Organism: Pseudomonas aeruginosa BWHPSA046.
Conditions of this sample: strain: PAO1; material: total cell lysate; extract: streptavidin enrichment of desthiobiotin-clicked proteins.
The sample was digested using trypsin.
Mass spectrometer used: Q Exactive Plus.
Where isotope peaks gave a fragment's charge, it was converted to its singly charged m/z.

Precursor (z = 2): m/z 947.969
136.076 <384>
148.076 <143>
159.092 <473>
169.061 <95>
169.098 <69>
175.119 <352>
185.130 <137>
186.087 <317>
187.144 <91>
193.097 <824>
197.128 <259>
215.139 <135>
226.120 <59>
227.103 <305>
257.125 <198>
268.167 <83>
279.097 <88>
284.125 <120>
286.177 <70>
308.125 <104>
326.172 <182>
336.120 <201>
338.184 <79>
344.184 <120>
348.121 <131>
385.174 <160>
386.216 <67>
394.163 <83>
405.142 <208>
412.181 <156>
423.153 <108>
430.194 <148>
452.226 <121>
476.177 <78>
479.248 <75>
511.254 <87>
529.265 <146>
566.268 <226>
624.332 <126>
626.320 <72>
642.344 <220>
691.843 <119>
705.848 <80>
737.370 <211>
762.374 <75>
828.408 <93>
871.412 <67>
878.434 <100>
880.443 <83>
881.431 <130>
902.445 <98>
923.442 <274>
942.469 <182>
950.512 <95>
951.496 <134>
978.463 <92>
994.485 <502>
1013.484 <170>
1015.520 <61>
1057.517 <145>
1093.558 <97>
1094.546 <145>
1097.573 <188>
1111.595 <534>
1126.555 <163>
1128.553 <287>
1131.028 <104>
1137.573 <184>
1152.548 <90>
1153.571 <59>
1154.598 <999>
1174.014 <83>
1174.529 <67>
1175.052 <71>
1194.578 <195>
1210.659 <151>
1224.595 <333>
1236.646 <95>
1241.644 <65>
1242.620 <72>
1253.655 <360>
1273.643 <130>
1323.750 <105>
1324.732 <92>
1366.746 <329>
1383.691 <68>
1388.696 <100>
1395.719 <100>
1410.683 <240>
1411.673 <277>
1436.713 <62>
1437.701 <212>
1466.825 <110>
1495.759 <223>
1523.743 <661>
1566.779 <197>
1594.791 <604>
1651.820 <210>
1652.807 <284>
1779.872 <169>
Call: LTEYFLADRDWLAGQP
Conf.: 99%
Calculated monoisotopic mass: 1893.9261 Da
Matched intensity: 33%
Source protein: Oxygen-dependent coproporphyrinogen-III oxidase (hemF, P43898)
Residues: 290-305
Neutral mass: 1893.923 Da
Order taken from the database: L1-T2, R9-D10
What each peak is:
imm. Y	136.076
imm. W	159.092
a(2)	187.144
b(2)-18	197.128
b(2)	215.139
y(2)-18	226.120
y(2)-17	227.103
int. AGQ	257.125
y(3)-17	284.125
b(3)-18	326.172
b(3)	344.184
int. TEY	394.163
y(9)^2	529.265
b(11)^2	705.848
b(12)^2	762.374
b(15)-18^2	881.431
y(8)	942.469
y(9)	1057.517
y(10)	1128.553
b(10)	1224.595
y(11)	1241.644
y(12)	1388.696
b(11)	1410.683
a(12)	1495.759
b(12)	1523.743
b(13)	1594.791
b(14)	1651.820
b(15)	1779.872